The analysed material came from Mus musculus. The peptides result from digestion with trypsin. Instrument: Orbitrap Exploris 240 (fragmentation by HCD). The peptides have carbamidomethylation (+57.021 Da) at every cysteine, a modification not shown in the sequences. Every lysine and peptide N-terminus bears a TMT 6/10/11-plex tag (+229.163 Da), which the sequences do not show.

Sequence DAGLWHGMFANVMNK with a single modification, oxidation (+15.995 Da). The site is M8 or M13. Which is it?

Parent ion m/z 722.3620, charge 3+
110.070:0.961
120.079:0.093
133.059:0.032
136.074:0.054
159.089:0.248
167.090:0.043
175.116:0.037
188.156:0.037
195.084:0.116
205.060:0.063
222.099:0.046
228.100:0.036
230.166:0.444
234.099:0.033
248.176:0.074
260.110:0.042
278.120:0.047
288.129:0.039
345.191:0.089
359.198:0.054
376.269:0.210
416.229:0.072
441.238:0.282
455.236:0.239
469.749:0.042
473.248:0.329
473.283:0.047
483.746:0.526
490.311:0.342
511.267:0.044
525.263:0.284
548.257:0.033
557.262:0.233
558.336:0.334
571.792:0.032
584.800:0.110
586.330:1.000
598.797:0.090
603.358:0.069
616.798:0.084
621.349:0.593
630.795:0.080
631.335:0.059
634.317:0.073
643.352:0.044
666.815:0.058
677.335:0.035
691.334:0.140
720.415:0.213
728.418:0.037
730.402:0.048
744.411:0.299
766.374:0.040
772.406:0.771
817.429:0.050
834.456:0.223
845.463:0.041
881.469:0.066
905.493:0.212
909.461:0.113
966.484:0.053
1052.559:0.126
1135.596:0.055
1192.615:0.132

Placement on M8 fits b8++ at 557.262, y3 at 621.349 and y5 at 834.456; placement on M13 does not. M8 is the site: DAGLWHGM[Oxidation]FANVMNK.

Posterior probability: 0.99
Ion assignments:
m/z 110.070: Imm-H
m/z 120.079: Imm-F
m/z 159.089: Imm-W
m/z 167.090: int(HG-CO)
m/z 195.084: int(HG)
m/z 205.060: int(GM[Oxidation])
m/z 230.166: tag ion
m/z 345.191: b1
m/z 376.269: y1
m/z 416.229: b2
m/z 455.236: b6++
m/z 473.248: b3
m/z 473.283: y2-NH3
m/z 483.746: b7++
m/z 490.311: y2
m/z 548.257: b8-H2O++
m/z 557.262: b8++
m/z 558.336: a4
m/z 586.330: b4
m/z 621.349: y3
m/z 630.795: b9++
m/z 720.415: y4
m/z 744.411: a5
m/z 772.406: b5
m/z 817.429: y5-NH3
m/z 834.456: y5
m/z 881.469: a6
m/z 905.493: y6
m/z 909.461: b6
m/z 966.484: b7
m/z 1052.559: y7
m/z 1135.596: y8-CH4SO
m/z 1192.615: y9-CH4SO